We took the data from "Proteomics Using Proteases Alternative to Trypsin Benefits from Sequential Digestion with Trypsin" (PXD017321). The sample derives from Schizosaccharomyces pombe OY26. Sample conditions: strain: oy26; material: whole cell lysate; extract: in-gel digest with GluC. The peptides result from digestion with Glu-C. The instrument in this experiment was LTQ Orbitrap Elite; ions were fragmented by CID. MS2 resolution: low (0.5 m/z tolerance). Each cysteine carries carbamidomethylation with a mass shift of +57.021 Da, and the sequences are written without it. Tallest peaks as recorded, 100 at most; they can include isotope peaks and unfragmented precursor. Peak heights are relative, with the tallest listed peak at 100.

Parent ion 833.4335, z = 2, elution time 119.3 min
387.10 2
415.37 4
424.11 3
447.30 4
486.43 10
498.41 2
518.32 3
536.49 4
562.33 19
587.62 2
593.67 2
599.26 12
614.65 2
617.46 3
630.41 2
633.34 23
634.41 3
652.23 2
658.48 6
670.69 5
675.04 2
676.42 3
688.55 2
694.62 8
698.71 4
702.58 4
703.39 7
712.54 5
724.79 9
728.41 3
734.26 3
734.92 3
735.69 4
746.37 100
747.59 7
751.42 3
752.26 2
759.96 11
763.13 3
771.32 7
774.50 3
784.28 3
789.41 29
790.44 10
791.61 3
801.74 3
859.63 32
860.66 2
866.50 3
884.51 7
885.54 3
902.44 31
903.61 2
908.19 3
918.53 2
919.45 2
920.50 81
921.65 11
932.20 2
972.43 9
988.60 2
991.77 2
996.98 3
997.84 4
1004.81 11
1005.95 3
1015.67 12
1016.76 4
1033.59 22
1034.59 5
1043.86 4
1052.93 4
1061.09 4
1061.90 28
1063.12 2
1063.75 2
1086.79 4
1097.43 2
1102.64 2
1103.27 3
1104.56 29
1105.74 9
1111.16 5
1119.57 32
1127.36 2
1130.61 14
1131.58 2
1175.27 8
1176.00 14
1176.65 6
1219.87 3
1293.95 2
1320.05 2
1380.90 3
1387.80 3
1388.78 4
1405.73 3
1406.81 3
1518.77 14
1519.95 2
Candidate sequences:
1) LATSYSALILADEGIE, firm, 99%
Modifications: none
Calculated monoisotopic mass: 1664.8509 Da
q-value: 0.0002
Measured neutral mass: 1664.852 Da
Fragment matches: 447.30 (y4), 518.32 (b5-H2O), 562.33 (y5), 633.34 (y6), 634.41 (y6 M+1), 676.42 (b7-H2O), 728.41 (y7-H2O), 746.37 (y7), 789.41 (b8-H2O), 790.44 (b8-H2O M+1), 859.63 (y8), 860.66 (y8 M+1), 902.44 (b9-H2O), 903.61 (b9-H2O M+1), 920.50 (b9), 921.65 (b9 M+1), 972.43 (y9), 1015.67 (b10-H2O), 1016.76 (b10-H2O M+1), 1033.59 (b10), 1034.59 (b10 M+1), 1104.56 (b11), 1105.74 (b11 M+1), 1130.61 (y11), 1131.58 (y11 M+1), 1387.80 (b14-H2O), 1405.73 (b14), 1406.81 (b14 M+1), 1518.77 (b15), 1519.95 (b15 M+1)